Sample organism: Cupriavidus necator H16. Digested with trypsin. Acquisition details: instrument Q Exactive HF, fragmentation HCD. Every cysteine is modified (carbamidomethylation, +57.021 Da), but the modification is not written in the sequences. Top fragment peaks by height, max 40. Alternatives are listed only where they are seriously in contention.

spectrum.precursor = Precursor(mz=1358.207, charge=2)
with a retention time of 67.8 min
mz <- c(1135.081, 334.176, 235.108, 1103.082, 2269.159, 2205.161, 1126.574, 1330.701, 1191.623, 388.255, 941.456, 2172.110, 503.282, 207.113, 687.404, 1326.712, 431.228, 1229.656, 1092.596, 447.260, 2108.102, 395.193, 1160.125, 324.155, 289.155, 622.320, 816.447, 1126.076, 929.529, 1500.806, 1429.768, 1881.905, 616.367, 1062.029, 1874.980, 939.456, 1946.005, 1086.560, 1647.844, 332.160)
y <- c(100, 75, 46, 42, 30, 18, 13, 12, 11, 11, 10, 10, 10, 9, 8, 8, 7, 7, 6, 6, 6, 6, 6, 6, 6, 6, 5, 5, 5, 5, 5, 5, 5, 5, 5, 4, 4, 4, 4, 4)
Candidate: AYVLPPEANLM[Oxidation]AVTHYLEALDLQK, near certain
PTMs: oxidation on M11; Formula: C124H195N29O37S; Cleavages seen: 18 of 23; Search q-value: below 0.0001; Protein: Uptake hydrogenase large subunit (hoxG, P31891); Organism: Cupriavidus necator; Order taken from the database: A1-Y2, P6-E7, N9-L10, L22-K24
Assigned peaks:
- 388.255: y3+
- 503.282: y4+
- 616.367: y5+
- 687.404: y6+
- 816.447: y7+
- 929.529: y8+
- 1092.596: y9+
- 1229.656: y10+
- 1330.701: y11+
- 1429.768: y12+
- 1500.806: y13+
- 1647.844: y14+
- 1874.980: y16+
- 1946.005: y17+
- 2172.110: y19+
- 1086.560: y19++
- 2269.159: y20+
- 1135.081: y20++
- 1191.623: y21++
- 235.108: b2+
- 334.176: b3+
- 447.260: b4+
- 2108.102: y19-CH4SO+
- 2205.161: y20-CH4SO+
- 1103.082: y20-CH4SO++
- 1126.076: y20-H2O++
- 1126.574: y20-NH3++
- 207.113: a2+
- 324.155: internal PPE
- 395.193: internal PPEA
- 622.320: internal PPEANL